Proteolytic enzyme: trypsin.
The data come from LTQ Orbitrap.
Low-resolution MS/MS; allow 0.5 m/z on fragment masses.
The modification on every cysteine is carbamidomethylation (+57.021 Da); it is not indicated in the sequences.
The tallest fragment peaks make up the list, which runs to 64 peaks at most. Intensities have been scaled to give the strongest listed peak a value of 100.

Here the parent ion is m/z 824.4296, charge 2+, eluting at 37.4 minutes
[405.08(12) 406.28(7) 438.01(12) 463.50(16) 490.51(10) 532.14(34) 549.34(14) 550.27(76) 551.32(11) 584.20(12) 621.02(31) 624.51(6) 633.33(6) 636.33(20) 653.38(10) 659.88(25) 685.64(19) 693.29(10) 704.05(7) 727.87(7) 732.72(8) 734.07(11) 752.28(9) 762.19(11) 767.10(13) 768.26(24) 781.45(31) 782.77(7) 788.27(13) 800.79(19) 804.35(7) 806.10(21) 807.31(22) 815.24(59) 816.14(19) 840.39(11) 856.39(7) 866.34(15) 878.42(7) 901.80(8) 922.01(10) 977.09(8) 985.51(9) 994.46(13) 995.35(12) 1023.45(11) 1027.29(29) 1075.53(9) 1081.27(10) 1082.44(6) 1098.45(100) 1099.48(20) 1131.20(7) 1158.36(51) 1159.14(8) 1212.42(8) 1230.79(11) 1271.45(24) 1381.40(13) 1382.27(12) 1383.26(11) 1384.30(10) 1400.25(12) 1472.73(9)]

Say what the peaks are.
* 550.27 = y5+
* 621.02 = y6+
* 752.28 = y7+
* 866.34 = y8+
* 1158.36 = y10+
* 1271.45 = y11+
* 653.38 = b5+
* 1027.29 = b8+
* 1098.45 = b9+
* 1381.40 = b12+
* 532.14 = y5-H2O+
* 878.42 = b7-H2O+
* 1081.27 = b9-NH3+
* 636.33 = b5-NH3+ or y11++
* 815.24 = precursor-H2O++
* 551.32 = y5+ iso1
* 1082.44 = b9-NH3+ iso1
* 1099.48 = b9+ iso1
* 1382.27 = b12+ iso1

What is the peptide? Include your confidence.
LK(+6.02)EIYENMAPGENK(+6.02)
Confidence: 0.99

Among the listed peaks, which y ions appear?
y5, y6, y7, y8, y10 and y11.

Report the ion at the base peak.
The peak at m/z 1098.45 comes from b9+, that is, the first 9 residues (LKEIYENMA), charge 1+.